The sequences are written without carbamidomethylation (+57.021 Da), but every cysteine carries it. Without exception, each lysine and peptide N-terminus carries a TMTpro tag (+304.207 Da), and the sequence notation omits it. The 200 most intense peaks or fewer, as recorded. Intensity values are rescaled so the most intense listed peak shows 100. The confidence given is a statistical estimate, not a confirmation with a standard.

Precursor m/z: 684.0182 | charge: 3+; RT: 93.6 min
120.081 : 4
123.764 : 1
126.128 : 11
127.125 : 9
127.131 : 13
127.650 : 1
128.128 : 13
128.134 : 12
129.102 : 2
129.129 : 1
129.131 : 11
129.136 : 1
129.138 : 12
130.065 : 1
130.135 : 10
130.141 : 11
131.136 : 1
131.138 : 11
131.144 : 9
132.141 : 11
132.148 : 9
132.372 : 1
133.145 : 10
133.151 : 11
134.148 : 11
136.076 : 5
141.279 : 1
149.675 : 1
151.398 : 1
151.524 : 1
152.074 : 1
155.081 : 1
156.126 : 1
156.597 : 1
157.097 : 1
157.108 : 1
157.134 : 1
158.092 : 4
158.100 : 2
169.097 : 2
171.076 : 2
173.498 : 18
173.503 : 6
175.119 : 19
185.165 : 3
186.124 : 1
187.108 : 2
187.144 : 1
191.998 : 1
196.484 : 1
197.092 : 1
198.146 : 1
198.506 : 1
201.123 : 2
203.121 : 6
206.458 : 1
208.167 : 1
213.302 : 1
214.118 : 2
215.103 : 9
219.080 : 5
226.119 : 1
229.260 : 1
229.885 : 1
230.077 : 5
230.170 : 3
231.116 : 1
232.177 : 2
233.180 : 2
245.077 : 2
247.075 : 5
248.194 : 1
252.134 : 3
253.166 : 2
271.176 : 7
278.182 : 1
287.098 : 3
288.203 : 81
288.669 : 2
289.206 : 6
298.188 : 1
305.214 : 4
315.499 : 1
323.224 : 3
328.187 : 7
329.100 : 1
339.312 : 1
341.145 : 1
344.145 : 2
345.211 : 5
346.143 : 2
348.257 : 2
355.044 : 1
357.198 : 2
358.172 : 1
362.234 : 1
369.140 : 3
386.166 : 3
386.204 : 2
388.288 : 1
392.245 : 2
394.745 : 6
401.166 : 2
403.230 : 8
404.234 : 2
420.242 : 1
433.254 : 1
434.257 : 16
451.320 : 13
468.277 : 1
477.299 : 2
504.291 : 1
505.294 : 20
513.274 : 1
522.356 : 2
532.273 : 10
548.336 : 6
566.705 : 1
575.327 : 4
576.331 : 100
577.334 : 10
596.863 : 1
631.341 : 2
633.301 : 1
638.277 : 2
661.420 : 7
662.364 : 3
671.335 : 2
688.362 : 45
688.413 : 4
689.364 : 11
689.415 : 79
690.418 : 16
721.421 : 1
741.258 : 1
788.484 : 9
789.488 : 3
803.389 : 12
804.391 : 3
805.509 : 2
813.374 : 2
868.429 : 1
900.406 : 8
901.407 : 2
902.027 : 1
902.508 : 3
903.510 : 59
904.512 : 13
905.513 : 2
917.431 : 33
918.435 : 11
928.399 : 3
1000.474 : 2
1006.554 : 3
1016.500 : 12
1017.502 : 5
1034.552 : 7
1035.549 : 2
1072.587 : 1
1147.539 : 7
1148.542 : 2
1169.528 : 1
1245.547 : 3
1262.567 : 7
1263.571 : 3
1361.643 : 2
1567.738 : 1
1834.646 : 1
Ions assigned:
126.13,reporter ion
127.13,reporter ion
127.13,reporter ion
128.13,reporter ion
128.13,reporter ion
129.10,int GV-CO
129.13,reporter ion
129.13,reporter ion
129.14,reporter ion
129.14,reporter ion
130.14,reporter ion
130.14,reporter ion
131.14,reporter ion
131.14,reporter ion
131.14,reporter ion
132.14,reporter ion
132.15,reporter ion
133.15,reporter ion
133.15,reporter ion
134.15,reporter ion
157.10,int GV
157.11,y1-H2O
158.09,y1-NH3
175.12,y1
186.12,int VN-CO
187.11,int VD-CO
203.12,int MV-CO
214.12,int VN
215.10,int VD
219.08,int DM-CO
230.08,int ND
231.12,int MV
245.08,int ED
247.08,int DM
271.18,y2-NH3
287.10,int NDG
288.20,y2
289.21,y2+i
305.21,cleaved tag
328.19,int LVD
344.15,int VED
346.14,int VDM
386.17,int VNDG
386.20,y3-NH3
401.17,int DGVE
403.23,y3
404.23,y3+i
434.26,b1
477.30,a2
505.29,b2
532.27,y4
548.34,a3
576.33,b3
577.33,b3+i
631.34,y5
661.42,a4
671.34,y6-NH3
688.36,y6
689.36,y6+i
689.42,b4
690.42,b4+i
788.48,b5
789.49,b5+i
803.39,y7
804.39,y7+i
900.41,y8-NH3
901.41,y8-NH3+i
903.51,b6
904.51,b6+i
905.51,b6+2i
917.43,y8
918.44,y8+i
1006.55,a7
1016.50,y9
1017.50,y9+i
1034.55,b7
1035.55,b7+i
1147.54,y10
1148.54,y10+i
1245.55,y11-NH3
1262.57,y11
1263.57,y11+i
1361.64,y12
Proposed peptide: EAALVDMVNDGVEDLR
Assignment confidence: 99%
Also possible: none found
Modified residues: only the fixed ones
Formula: C80[13C]7H145N21[15N]2O31S
Precursor error: -2.2 ppm
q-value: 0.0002

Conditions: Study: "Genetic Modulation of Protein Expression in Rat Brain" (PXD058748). This sample is of Rattus norvegicus origin. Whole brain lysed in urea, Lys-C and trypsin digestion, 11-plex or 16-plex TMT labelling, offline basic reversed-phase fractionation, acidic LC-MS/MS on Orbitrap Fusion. Experimental condition: material: whole brain. Digest: trypsin. Run on Orbitrap Fusion, fragmented with HCD.